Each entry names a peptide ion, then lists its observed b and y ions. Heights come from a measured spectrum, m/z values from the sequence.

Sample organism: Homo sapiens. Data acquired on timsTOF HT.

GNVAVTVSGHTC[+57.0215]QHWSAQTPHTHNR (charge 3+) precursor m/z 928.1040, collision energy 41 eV
271.140 93 b3
342.177 59 b4
441.246 57 b5
542.293 100 b6
728.394 48 b8
761.380 55 y6
800.380 84 y13²⁺
862.428 39 y7
990.486 46 y8
1011.466 65 b19²⁺
1027.959 82 y17²⁺
1071.475 75 y18²⁺
1121.009 47 y19²⁺
1148.556 90 y10
1171.533 46 y20²⁺
1221.067 61 y21²⁺
1448.670 55 b14

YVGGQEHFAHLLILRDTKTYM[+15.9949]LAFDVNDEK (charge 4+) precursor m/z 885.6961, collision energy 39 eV
276.155 100 y2
320.160 27 b3
391.182 52 y3
433.698 98 y7²⁺
505.241 41 b5
599.276 72 y10²⁺
604.294 72 y5
620.299 49 b11²⁺
634.283 54 b6
676.841 76 b12²⁺
719.321 82 y6
733.383 46 b13²⁺
771.342 62 b7
845.903 40 y14²⁺
866.389 24 y7
918.410 22 b8
925.489 65 b16²⁺
937.426 34 y8
981.467 38 y16²⁺
1050.510 43 y9
1090.584 55 b19²⁺
1094.551 70 y18²⁺
1151.093 55 y19²⁺
1172.116 30 b20²⁺
1360.609 65 y11

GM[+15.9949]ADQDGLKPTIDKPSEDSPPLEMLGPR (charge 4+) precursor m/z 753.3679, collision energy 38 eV
329.193 73 y3
391.128 37 b4
442.277 46 y4
456.752 64 y8²⁺
505.279 70 y9²⁺
565.761 84 b11²⁺
573.318 74 y5
702.360 100 y6
762.872 54 y14²⁺
815.444 76 y7
912.497 52 y8
991.499 55 y18²⁺
1001.457 85 b19²⁺
1009.550 47 y9
1040.025 93 y19²⁺
1096.582 33 y10
1155.052 61 b22²⁺
1189.125 88 y22²⁺
1211.609 33 y11

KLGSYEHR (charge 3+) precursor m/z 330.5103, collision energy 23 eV
312.178 74 y2
441.220 100 y3
604.284 53 y4
691.316 52 y5
748.337 90 y6

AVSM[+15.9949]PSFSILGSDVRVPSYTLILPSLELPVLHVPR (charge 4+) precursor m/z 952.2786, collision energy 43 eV
258.145 48 b3
272.172 28 y2
371.240 24 y3
405.180 21 b4
409.256 100 y7²⁺
465.798 59 y8²⁺
508.299 35 y4
621.383 24 y5
678.904 57 y12²⁺
720.452 29 y6
735.446 21 y13²⁺
736.333 20 b7
791.988 53 y14²⁺
817.504 19 y7
823.365 38 b8
930.588 23 y8
936.450 21 b9
1056.027 65 b20²⁺
1059.631 46 y9
1169.112 48 b22²⁺
1172.715 33 y10
1225.654 30 b23²⁺
1259.747 28 y11
1356.800 39 y12

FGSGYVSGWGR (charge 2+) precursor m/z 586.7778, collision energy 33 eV
232.140 64 y2
349.151 29 b4
418.220 31 y3
475.241 62 y4
512.214 30 b5
562.273 68 y5
611.282 64 b6
661.342 76 y6
824.405 28 y7
881.426 100 y8
968.458 53 y9
1025.480 66 y10